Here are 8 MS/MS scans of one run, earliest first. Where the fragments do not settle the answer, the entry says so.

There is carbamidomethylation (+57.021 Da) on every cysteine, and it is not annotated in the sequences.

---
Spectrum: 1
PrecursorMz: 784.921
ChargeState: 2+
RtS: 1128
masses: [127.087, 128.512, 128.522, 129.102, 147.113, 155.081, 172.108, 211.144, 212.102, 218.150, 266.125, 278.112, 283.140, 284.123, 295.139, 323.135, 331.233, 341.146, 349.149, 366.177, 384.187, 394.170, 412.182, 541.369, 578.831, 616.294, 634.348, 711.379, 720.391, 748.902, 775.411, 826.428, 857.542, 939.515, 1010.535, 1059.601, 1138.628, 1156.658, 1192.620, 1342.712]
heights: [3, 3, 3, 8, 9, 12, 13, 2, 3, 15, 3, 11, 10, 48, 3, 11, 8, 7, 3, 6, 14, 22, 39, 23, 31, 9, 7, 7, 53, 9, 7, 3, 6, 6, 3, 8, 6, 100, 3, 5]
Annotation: 147.113 = y(1) +K; 218.150 = y(2) +A; 331.233 = y(3) +I; 541.369 = y(5) +PI; 857.542 = y(8) +STK; 1059.601 = y(10) +SD; 1156.658 = y(11) +P; 578.831 = y(11)++; 1342.712 = y(13) +GE; 720.391 = y(14)++ +P; 748.902 = y(15)++ +G; 283.140 = b(4); 412.182 = b(5) +E; 129.102 = y(1)-H2O; 634.348 = y(12)-H2O++; 394.170 = b(5)-H2O; 384.187 = a(5); 775.411 = p-H2O++; 127.087 = int. GP-CO; 155.081 = int. GP; 211.144 = int. PI; 212.102 = int. GPG; 284.123 = int. PGE; 341.146 = int. GPGE; 616.294 = int. PSDSTK
Proposed peptides:
  AGPGEPSDSTKPIIAK isolated at M+1 0.99
Theoretical neutral mass: 1566.8253 Da; Organism: Psylliodes chrysocephalus; Measured neutral mass: 1567.827 Da (M+1 peak)

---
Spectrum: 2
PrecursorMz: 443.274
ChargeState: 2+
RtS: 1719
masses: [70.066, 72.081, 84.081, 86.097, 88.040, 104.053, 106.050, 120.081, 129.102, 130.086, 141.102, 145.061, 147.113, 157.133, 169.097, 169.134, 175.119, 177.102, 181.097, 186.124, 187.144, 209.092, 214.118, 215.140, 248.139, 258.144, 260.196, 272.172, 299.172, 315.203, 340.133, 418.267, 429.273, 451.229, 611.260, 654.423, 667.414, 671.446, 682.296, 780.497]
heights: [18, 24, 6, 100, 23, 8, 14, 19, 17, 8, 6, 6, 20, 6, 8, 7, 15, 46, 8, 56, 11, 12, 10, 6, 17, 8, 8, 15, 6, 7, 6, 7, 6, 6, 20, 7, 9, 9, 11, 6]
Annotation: 106.050 = y(1) +S; 429.273 = y(4) +PLL; 145.061 = b(2) +SG; 258.144 = b(3) +L; 667.414 = b(7); 780.497 = b(8) +L; 88.040 = y(1)-H2O; 70.066 = imm(P); 84.081 = imm(K-NH3); 86.097 = imm(L/I)
Proposed peptides:
  SGLAKPLLS 0.65
Measured neutral mass: 884.533 Da

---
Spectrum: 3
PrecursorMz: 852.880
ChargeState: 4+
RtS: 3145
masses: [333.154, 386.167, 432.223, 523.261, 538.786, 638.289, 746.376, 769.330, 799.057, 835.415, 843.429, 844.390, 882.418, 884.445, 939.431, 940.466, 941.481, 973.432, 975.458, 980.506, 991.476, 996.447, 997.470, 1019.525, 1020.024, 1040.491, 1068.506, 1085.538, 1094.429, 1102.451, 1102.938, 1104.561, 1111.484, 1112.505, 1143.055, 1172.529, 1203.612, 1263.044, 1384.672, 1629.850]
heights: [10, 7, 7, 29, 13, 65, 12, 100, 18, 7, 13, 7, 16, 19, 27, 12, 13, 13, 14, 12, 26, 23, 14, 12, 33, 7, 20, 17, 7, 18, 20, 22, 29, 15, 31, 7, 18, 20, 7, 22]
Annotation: 523.261 = y(4); 638.289 = y(5) +D; 769.330 = y(6) +M; 882.418 = y(7) +L; 939.431 = y(8) +G; 996.447 = y(9) +G; 1111.484 = y(10) +N[Deamidated]; 1102.451 = y(19)++; 991.476 = b(8); 1104.561 = b(9) +L; 1203.612 = b(10) +V; 975.458 = b(16)++; 1068.506 = b(18)++ +EG; 1263.044 = b(22)++
Proposed peptides:
  LKEFSEQELVDCDKLDEGCN[Deamidated]GGLMDNAYR isolated at M+2 0.90
Theoretical neutral mass: 3405.4799 Da; Organism: Psylliodes chrysocephalus; Measured neutral mass: 3407.491 Da (M+2 peak)

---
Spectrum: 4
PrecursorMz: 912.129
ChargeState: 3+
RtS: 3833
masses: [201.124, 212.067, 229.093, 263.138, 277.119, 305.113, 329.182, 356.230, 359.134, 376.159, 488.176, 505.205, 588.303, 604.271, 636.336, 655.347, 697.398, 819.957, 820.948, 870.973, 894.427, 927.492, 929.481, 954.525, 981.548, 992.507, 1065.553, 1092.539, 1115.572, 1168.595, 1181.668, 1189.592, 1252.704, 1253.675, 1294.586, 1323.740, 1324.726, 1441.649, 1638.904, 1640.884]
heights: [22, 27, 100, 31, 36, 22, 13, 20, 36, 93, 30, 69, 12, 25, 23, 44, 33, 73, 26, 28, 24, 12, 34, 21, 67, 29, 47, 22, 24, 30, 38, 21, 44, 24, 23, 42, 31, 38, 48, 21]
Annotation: 697.398 = y(6); 981.548 = y(9) +GQV; 1181.668 = y(11) +SI; 1252.704 = y(12) +A; 1323.740 = y(13) +A; 1638.904 = y(16) +PFA; 819.957 = y(16)++; 927.492 = y(18)++ +NT; 1065.553 = y(20)++ +FE; 229.093 = b(2) +NN; 376.159 = b(3) +F; 505.205 = b(4) +E; 604.271 = b(5) +V; 212.067 = b(2)-NH3; 359.134 = b(3)-NH3; 488.176 = b(4)-NH3; 201.124 = int. SI; 277.119 = int. FE; 329.182 = int. ASIG
Proposed peptides:
  NNFEVFENTPFAAASIGQVHQATLK isolated at M+1 0.90
Theoretical neutral mass: 2732.3558 Da; Organism: Psylliodes chrysocephalus; Measured neutral mass: 2733.365 Da (M+1 peak)

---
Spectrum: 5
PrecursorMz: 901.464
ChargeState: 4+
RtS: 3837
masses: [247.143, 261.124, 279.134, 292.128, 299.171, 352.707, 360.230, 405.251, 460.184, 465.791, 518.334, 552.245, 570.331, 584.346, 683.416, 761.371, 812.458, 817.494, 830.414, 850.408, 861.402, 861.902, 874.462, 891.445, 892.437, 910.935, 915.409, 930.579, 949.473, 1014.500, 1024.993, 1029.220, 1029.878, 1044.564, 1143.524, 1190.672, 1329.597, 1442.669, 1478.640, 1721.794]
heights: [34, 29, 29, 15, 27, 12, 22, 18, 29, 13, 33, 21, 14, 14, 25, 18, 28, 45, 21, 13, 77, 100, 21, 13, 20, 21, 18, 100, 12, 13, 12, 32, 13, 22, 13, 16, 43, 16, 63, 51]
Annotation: 1721.794 = y(15); 861.402 = y(15)++; 910.935 = y(16)++ +V; 1024.993 = y(18)++ +N[Deamidated]L; 352.707 = b(7)++; 817.494 = b(8) +I; 930.579 = b(9) +L; 465.791 = b(9)++; 247.143 = b(5)-NH3++; 1044.564 = b(19)-NH3++; 405.251 = int. PPPI; 518.334 = int. PPPIL; 552.245 = int. PYYQ; 584.346 = int. PILPY; 861.902 = y(15)++ iso1
Proposed peptides:
  IGNKPPPILPYYQAN[Deamidated]LVPQYMSATHSNVFDPK isolated at M+2 0.50
  IGNKPPPILPYYQANLVPQYMSATHSNVFDPK isolated at M+3 0.05
Measured neutral mass: 3601.827 Da (M+2 peak)

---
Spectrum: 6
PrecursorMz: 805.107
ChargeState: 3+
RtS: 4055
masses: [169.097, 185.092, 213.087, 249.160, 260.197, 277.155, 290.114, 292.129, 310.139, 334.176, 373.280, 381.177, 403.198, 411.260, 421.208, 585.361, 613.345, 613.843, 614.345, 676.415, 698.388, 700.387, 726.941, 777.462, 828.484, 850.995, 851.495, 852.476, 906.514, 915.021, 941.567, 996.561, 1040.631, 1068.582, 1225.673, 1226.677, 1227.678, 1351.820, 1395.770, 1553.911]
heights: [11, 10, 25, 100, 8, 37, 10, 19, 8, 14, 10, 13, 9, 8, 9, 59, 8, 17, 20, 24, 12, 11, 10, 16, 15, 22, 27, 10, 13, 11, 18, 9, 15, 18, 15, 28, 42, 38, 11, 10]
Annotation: 260.197 = y(2) +IK; 373.280 = y(3) +L; 585.361 = y(5) +PD; 700.387 = y(6) +D; 828.484 = y(7) +K; 941.567 = y(8) +I; 1040.631 = y(9) +V; 1351.820 = y(12) +PTL; 676.415 = y(12)++; 726.941 = y(13)++ +T; 1553.911 = y(14) +T; 777.462 = y(14)++; 850.995 = y(15)++ +F; 915.021 = y(16)++ +Q; 996.561 = y(17)++ +Y; 1068.582 = y(19)++ +GS; 277.155 = b(2) +YL; 334.176 = b(3) +G; 421.208 = b(4) +S; 906.514 = y(16)-NH3++; 403.198 = b(4)-H2O; 249.160 = a(2); 185.092 = int. DP-CO; 213.087 = int. DP; 292.129 = int. YQ; 411.260 = int. PTLV; 851.495 = y(15)++ iso1
Proposed peptides:
  YLGSYQFTTPTLVIKDPDLIK isolated at M+1 0.99
Theoretical neutral mass: 2411.2988 Da; Organism: Psylliodes chrysocephalus; Measured neutral mass: 2412.299 Da (M+1 peak)

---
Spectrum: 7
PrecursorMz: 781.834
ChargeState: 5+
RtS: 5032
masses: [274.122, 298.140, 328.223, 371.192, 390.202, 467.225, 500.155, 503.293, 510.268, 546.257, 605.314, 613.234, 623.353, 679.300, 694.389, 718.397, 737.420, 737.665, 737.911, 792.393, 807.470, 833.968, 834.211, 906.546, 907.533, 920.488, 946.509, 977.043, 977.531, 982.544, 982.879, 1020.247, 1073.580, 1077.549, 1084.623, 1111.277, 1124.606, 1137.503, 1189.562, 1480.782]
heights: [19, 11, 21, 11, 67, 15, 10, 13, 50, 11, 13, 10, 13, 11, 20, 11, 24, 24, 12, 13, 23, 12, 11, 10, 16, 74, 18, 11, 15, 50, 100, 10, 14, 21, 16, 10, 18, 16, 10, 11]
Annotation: 1084.623 = y(20)++; 982.544 = y(26)+++; 1020.247 = y(27)+++ +L; 1073.580 = y(28)+++ +C; 1111.277 = y(29)+++ +L; 371.192 = b(4); 982.879 = y(26)+++ iso1
Proposed peptides:
  VGVDSILCLPELYFKPSTVKELINYLKPIGEAAPK isolated at M+3 0.45
Measured neutral mass: 3904.134 Da (M+3 peak)

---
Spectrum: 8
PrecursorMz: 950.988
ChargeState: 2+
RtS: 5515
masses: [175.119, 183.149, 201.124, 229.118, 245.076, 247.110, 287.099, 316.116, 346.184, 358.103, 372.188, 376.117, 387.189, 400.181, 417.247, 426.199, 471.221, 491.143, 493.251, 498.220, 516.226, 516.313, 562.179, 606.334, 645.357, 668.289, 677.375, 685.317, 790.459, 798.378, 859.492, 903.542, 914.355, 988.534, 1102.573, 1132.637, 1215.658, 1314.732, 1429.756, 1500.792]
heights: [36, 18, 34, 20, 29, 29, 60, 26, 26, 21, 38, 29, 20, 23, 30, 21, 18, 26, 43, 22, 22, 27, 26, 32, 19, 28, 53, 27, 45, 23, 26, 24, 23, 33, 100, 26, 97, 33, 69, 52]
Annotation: 175.119 = y(1) +R; 417.247 = y(3) +LE; 516.313 = y(4) +V; 645.357 = y(5) +E; 859.492 = y(7) +TL; 988.534 = y(8) +E; 1102.573 = y(9) +N; 1215.658 = y(10) +I; 1314.732 = y(11) +V; 1429.756 = y(12) +D; 1500.792 = y(13) +A; 287.099 = b(3) +GDN; 400.181 = b(4) +L; 471.221 = b(5) +A; 685.317 = b(7) +DV; 668.289 = b(7)-NH3; 372.188 = a(4); 201.124 = int. EV-CO; 229.118 = int. EV
Proposed peptides:
  GDNLADVINETLEVLER isolated at M+1 0.99
Theoretical neutral mass: 1898.9585 Da; Organism: Psylliodes chrysocephalus; Measured neutral mass: 1899.961 Da (M+1 peak)

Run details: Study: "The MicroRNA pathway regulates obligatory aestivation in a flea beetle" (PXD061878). The sample was obtained from Psylliodes chrysocephalus. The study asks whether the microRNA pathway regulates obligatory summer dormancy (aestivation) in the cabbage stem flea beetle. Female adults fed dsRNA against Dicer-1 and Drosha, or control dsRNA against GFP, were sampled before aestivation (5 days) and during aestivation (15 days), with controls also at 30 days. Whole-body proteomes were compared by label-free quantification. Conditions of this sample: material: whole body, adult females (pool of 4). The sample was digested using trypsin. Fragmentation by HCD; spectra measured on Q Exactive.